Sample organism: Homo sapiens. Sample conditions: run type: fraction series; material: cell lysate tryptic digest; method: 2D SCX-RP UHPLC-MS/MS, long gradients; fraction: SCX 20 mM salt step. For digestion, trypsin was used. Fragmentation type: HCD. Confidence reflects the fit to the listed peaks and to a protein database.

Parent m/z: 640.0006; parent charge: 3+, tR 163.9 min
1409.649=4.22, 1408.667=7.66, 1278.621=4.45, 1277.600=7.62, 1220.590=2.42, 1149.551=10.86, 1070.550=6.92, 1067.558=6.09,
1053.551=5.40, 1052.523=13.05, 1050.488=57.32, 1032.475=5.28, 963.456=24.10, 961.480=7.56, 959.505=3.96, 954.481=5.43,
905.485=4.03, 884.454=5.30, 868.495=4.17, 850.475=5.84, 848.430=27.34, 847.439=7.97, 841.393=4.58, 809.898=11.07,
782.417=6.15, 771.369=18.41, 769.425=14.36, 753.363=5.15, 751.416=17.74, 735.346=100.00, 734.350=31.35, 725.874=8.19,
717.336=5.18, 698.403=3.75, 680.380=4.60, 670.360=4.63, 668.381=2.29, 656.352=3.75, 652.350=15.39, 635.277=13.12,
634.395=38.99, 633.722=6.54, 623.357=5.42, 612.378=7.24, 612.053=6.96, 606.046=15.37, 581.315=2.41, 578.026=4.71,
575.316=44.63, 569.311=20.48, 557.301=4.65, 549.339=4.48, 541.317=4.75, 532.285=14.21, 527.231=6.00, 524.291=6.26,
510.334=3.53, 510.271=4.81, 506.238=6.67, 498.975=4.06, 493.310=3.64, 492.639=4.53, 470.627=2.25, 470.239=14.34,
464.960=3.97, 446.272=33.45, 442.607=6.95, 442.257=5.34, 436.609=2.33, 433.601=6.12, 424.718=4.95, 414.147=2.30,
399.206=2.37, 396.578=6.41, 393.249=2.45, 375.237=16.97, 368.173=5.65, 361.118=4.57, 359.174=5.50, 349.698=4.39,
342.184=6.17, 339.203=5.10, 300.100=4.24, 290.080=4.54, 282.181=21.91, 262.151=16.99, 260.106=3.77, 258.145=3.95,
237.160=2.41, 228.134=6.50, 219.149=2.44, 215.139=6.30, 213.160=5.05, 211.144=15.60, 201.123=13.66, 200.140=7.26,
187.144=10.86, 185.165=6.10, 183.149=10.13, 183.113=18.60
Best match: VTVPLMGAVSDLC(cam)EALSR
Reliability: 99%
Next best: none
Modified residues: carbamidomethylation on C13 | Share of listed intensity explained: 58% | Protein: Ubiquitin carboxyl-terminal hydrolase 4 (USP4, Q13107) | Taxon: Homo sapiens | Order not shown by the fragments: V1-T2, P4-L5, S17-R18
Labelled peaks: y2 at 262.151, y3 at 375.237, y4 at 446.272, y5 at 575.316, y6 at 735.346, y6 2+ at 368.173, y7 at 848.430, y7 2+ at 424.718, y8 at 963.456, y9 at 1050.488, y10 at 1149.551, y11 at 1220.590, y12 at 1277.600, y13 at 1408.667, y15 2+ at 809.898, b2 at 201.123, b5 at 510.334, b8 at 769.425, b9 at 868.495, b11 at 1070.550, y5-H2O at 557.301, y6-H2O at 717.336, y6-H2O 2+ at 359.174, y9-H2O at 1032.475, b2-H2O at 183.113, b3-H2O at 282.181, b6-H2O at 623.357, b7-H2O at 680.380, b8-H2O at 751.416, b9-H2O at 850.475, internal PL-CO at 183.149, internal PL at 211.144, internal GAV at 228.134, internal AVS at 258.145, internal MGA at 260.106, internal C(cam)E at 290.080, internal PLM at 342.184, internal C(cam)EA at 361.118, internal PLMG at 399.206, internal PLMGAV at 569.311